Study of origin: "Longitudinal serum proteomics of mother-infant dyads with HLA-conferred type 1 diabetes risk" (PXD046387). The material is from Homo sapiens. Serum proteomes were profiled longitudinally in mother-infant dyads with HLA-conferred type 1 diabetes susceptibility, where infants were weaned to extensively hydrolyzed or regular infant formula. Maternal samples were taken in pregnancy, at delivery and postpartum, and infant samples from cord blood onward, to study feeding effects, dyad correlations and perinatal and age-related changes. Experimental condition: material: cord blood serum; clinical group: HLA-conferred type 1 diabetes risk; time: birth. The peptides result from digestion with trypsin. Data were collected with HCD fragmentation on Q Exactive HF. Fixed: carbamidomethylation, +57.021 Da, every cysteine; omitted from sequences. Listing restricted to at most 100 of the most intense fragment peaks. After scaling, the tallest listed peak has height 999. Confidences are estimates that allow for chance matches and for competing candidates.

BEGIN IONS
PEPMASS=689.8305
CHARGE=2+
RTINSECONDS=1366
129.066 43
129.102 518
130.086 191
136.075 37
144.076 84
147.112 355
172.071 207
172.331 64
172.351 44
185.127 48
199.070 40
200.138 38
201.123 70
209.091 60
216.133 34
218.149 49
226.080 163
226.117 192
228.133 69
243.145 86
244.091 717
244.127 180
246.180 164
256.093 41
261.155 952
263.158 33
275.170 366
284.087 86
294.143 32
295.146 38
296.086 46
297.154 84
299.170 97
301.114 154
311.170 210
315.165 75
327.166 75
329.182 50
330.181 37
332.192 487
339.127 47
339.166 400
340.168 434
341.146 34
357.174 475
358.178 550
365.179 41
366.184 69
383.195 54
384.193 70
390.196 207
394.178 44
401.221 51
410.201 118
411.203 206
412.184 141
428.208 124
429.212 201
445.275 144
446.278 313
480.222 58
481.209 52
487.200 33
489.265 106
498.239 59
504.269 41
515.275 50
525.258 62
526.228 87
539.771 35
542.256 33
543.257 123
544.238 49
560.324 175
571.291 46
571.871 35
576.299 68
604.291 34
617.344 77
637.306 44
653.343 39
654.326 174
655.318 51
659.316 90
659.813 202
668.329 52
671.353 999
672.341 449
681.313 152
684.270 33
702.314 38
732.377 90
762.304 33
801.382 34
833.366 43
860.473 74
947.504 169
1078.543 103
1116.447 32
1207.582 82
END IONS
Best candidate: (carb)-QEMSKDLEEVK
Match probability: 90%
Also possible: none
Modified residues: carbamylation on the N-terminus; Calculated monoisotopic mass: 1377.6446 Da; Share of listed intensity explained: 23%; Backbone bonds with an ion: 9 of 10; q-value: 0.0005; From protein: Apolipoprotein A-I (APOA1, P02647); Location: 108-118
Annotation: y1+ = 147.112 | y2+ = 246.180 | y4+ = 504.269 | y5+ = 617.344 | y6+ = 732.377 | y7+ = 860.473 | y8+ = 947.504 | y9+ = 1078.543 | y9++ = 539.771 | y10+ = 1207.582 | y10++ = 604.291 | b1+ = 172.071 | b2+ = 301.114 | b6+ = 762.304 | y1-H2O+ = 129.102 | y1-NH3+ = 130.086 | y6-NH3++ = 358.178 | b2-NH3+ = 284.087 | b9-NH3+ = 1116.447 | a1+ = 144.076 | precursor-NH3++ = 681.313